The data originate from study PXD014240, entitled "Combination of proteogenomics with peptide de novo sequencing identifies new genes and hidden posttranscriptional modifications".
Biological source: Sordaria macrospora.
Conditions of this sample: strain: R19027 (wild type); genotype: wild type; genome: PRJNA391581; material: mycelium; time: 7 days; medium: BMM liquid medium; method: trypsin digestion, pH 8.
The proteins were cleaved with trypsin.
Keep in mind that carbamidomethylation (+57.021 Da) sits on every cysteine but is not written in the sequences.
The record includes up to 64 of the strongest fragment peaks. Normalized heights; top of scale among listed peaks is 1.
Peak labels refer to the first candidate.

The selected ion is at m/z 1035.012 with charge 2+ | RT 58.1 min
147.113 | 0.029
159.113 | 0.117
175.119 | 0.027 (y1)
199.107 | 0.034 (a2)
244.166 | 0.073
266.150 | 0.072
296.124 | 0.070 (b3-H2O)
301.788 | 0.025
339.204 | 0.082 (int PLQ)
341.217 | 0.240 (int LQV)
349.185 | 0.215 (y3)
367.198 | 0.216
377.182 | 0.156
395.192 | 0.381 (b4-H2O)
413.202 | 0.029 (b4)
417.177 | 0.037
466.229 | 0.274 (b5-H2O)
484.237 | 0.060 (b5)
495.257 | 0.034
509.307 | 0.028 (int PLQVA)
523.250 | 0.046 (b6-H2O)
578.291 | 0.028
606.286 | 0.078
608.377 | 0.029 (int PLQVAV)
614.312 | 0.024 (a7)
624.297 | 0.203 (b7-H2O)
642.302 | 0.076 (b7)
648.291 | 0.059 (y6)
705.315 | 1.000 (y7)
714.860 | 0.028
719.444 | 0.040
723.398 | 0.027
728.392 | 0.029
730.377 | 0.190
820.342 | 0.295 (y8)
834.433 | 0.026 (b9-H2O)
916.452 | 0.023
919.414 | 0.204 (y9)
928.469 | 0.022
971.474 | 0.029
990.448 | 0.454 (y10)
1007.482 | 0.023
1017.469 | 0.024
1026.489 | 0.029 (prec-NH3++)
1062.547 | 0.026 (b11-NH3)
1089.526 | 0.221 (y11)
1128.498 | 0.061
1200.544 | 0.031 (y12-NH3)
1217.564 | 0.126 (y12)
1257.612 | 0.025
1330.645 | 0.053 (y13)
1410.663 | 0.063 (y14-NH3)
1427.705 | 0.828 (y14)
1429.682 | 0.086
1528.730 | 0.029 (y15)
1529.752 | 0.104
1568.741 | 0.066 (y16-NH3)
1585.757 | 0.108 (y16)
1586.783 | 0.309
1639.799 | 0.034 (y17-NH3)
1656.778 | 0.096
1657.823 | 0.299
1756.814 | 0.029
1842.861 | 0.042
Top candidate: EPSVAGTPLQVAVDGPSDSSR (confidence 0.99)
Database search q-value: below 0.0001
Protein match: Phosphatidylserine decarboxylase proenzyme 2 (PSD2, A0A8S9A5E1)
Protein positions: 379-399
Neutral mass: 2068.009 Da
Residues the ladder does not order: E1-V4, P16-D18